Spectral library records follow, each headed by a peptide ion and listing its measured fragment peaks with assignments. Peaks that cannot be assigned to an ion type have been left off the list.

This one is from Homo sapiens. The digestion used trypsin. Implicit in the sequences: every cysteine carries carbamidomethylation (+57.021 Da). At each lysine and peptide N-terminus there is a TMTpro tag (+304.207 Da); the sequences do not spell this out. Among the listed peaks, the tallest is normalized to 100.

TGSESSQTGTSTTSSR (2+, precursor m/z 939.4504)
158.092 32 y1-NH3
175.118 52 y1
305.214 29 tag ion
332.154 27 y3-NH3
349.183 25 y3
406.261 37 b1
638.310 22 y6
679.358 34 b4
766.386 23 b5
796.378 55 y8
853.421 25 b6
897.425 45 y9
981.479 52 b7
1025.483 37 y10
1112.508 35 y11
1199.546 100 y12
1472.640 79 y15
1686.747 34 b15-NH3
1687.748 39 b15-NH3 iso1
P(correct): 0.99